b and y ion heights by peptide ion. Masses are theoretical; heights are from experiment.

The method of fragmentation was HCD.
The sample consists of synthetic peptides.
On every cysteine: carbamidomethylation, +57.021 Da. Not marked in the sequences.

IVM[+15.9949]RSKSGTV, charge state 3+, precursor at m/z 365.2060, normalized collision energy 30
490.763/100% [y9^2]
441.229/67% [y8^2]
409.731/22% [b7^2]
118.086/19% [y1]
219.134/14% [y2]
213.160/8% [b2]
734.416/3% [y7]
360.195/3% [b3]
578.314/3% [y6]
881.451/3% [y8]
367.711/2% [y7^2]
438.242/2% [b8^2]
818.455/1% [b7]
276.155/1% [y3]
488.766/1% [b9^2]
516.296/1% [b4]
731.423/1% [b6]
363.187/1% [y4]

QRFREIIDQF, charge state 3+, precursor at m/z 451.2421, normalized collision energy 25
529.791/100% [b8^2]
593.820/78% [b9^2]
472.277/31% [b7^2]
166.086/31% [y1]
415.735/18% [b6^2]
359.193/4% [b5^2]
294.672/1% [b4^2]
285.167/1% [b2]

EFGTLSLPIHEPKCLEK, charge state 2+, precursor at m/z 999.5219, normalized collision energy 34
1250.656/100% [y10]
774.418/98% [y6]
1040.519/28% [y8]
903.460/24% [y7]
549.270/20% [y4]
1450.772/19% [y12]
625.832/13% [y10^2]
677.365/10% [y5]
1363.740/9% [y11]
1563.856/8% [y13]
277.118/7% [b2]
435.187/6% [b4]
147.113/6% [y1]
520.763/6% [y8^2]
276.155/6% [y2]